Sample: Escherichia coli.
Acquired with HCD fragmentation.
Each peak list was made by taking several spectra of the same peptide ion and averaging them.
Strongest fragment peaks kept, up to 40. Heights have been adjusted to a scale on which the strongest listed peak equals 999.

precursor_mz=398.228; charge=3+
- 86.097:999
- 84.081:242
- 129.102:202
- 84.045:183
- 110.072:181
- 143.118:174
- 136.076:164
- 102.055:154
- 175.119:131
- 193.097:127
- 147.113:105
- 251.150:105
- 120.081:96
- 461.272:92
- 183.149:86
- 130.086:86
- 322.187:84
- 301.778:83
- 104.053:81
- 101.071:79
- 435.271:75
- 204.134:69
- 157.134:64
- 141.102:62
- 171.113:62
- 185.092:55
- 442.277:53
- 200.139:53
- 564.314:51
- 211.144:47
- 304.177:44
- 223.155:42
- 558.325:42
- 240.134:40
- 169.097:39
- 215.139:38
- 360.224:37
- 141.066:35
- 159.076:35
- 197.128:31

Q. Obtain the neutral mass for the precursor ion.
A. First m/z − 1.00728, then × 3: 1191.662 Da.

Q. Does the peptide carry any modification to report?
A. None.

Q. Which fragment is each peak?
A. {"y1 +K": 147.113, "y2 +G": 204.134, "y4 +GV": 360.224, "y5 +T": 461.272, "y6 +P": 558.325, "b2 +HL": 251.150, "b3 +A": 322.187, "b4 +I": 435.271, "b5 +E": 564.314, "y1-H2O": 129.102, "y1-NH3": 130.086, "b3-H2O": 304.177, "a2": 223.155, "int TG-H2O": 141.066, "int AP-CO": 141.102, "int TG": 159.076, "int AP": 169.097, "imm(E-H2O)": 84.045, "imm(K-NH3)": 84.081, "imm(L/I)": 86.097, "imm(E)": 102.055, "imm(H)": 110.072}

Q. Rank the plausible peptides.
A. HLAIEAPTGVGK
Reliability: 0.99
Other candidates: nothing close

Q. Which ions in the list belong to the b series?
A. b2, b3, b4 and b5.